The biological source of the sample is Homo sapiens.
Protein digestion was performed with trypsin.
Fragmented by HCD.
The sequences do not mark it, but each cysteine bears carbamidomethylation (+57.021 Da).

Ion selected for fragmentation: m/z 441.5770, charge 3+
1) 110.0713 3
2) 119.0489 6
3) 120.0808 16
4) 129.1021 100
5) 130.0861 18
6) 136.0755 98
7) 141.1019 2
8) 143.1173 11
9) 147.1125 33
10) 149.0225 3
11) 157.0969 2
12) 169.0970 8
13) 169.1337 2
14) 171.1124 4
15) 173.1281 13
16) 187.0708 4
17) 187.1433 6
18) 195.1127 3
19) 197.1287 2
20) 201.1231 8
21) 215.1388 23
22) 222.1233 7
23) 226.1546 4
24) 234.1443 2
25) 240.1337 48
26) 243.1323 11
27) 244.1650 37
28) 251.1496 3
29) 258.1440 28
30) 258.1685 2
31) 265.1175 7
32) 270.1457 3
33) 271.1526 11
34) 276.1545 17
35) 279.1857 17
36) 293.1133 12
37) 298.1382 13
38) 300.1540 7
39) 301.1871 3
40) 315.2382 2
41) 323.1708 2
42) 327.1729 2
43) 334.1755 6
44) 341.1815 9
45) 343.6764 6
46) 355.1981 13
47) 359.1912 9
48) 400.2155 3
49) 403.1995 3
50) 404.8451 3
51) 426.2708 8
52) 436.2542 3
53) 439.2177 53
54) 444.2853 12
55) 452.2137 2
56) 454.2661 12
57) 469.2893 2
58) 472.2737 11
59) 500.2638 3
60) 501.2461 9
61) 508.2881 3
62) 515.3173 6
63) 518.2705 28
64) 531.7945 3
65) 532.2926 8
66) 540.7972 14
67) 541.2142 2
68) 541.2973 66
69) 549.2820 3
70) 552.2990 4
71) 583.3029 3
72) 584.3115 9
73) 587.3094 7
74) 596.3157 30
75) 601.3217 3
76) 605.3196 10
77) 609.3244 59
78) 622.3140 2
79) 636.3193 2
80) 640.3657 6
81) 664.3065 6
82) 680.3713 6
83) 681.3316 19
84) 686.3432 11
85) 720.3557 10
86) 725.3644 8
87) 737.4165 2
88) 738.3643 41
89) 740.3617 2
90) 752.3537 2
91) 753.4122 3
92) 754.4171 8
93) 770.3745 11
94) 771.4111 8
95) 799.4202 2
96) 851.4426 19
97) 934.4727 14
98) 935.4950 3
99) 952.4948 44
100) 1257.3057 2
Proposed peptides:
1. IEKTIEGIYEK, probability 99%
Explained intensity: 58%
Bond coverage: 10 of 10
Protein: Gamma-tubulin complex component 5 (TUBGCP5, Q96RT8)
Precursor neutral mass: 1321.709 Da
Order not shown by the fragments: none
Matched peaks:
y1-H2O+: 129.1021
y1-NH3+: 130.0861
Y immonium: 136.0755
GI-CO internal: 143.1173
y1+: 147.1125
GI internal: 171.1124
EG internal: 187.0708
a2+: 215.1388
b2+: 243.1323
y2-H2O+: 258.1440
YE-CO internal: 265.1175
y2+: 276.1545
YE internal: 293.1133
IEG internal: 300.1540
GIY internal: 334.1755
EKT-H2O internal: 341.1815
EKT internal: 359.1912
y3+: 439.2177
b4-H2O+: 454.2661
b4+: 472.2737
y9-H2O++: 531.7945
y9-NH3++: 532.2926
y9++: 540.7972
y4+: 552.2990
y10-H2O++: 596.3157
y10++: 605.3196
y5+: 609.3244
y6-H2O+: 720.3557
y6+: 738.3643
b7-H2O+: 753.4122
b7+: 771.4111
y7+: 851.4426
y8-H2O+: 934.4727
y8+: 952.4948